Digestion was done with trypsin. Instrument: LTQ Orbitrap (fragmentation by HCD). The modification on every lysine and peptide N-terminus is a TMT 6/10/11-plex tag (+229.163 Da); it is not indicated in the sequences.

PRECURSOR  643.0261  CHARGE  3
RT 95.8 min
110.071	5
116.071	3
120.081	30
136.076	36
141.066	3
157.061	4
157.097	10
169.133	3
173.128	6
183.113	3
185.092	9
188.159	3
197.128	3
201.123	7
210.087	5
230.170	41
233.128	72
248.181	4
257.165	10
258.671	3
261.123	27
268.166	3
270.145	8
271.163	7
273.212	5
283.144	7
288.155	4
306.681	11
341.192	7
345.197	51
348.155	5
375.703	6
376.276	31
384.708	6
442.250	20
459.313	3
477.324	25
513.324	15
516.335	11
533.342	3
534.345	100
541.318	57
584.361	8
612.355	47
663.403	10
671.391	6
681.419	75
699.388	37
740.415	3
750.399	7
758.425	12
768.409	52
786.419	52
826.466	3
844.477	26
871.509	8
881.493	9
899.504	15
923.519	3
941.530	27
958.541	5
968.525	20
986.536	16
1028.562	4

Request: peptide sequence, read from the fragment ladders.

The 3+ precursor ion, m/z 643.0261, has neutral mass 1926.056 Da.

For the y series, read from the C-terminus and start from water plus a proton (19.018):
y1 376.276: +357.258 = K(+229.16)
y2 477.324: +101.048 = T
y3 534.345: +57.021 = G
y4 681.419: +147.074 = F
y5 844.477: +163.058 = Y
y6 941.530: +97.053 = P
y7 1028.562: +87.032 = S
MH+ - last y ion: 898.50 = residues left unassigned

b-ion series, N-terminus onward, starting at 1.007 (a proton):
b1 345.197: +344.190 = D with the terminal +229.16
b2 442.250: +97.053 = P
b3 541.318: +99.068 = V
b4 612.355: +71.037 = A
b5 699.388: +87.033 = S
b6 786.419: +87.031 = S
b7 899.504: +113.085 = L/I
b8 986.536: +87.032 = S

The matched sequence, DPVASSLSPYFGTK, has a theoretical mass of 1926.050 Da. The masses do not tell L from I, so that choice is not read from the ladders.

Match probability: 0.99
Fragment ions: 376.28 -> y1; 477.32 -> y2; 534.35 -> y3; 681.42 -> y4; 844.48 -> y5; 941.53 -> y6; 1028.56 -> y7; 345.20 -> b1; 442.25 -> b2; 541.32 -> b3; 612.36 -> b4; 699.39 -> b5; 786.42 -> b6; 899.50 -> b7; 986.54 -> b8; 459.31 -> y2-H2O; 516.34 -> y3-H2O; 258.67 -> y3-H2O(2+); 663.40 -> y4-H2O; 826.47 -> y5-H2O; 923.52 -> y6-H2O; 768.41 -> b6-H2O; 881.49 -> b7-H2O; 968.53 -> b8-H2O; 513.32 -> a3; 584.36 -> a4; 671.39 -> a5; 758.43 -> a6; 871.51 -> a7; 958.54 -> a8; 157.10 -> SP-CO internal; 169.13 -> PV-CO internal; 173.13 -> SL-CO internal; 183.11 -> SL-H2O internal; 185.09 -> SP internal; 197.13 -> PV internal; 201.12 -> SL internal; 233.13 -> PY-CO internal; 261.12 -> PY internal; 268.17 -> PVA internal; 270.15 -> SSL-H2O internal; 288.16 -> SSL internal; 348.16 -> SPY internal; 120.08 -> immonium F; 136.08 -> immonium Y; 230.17 -> cleaved tag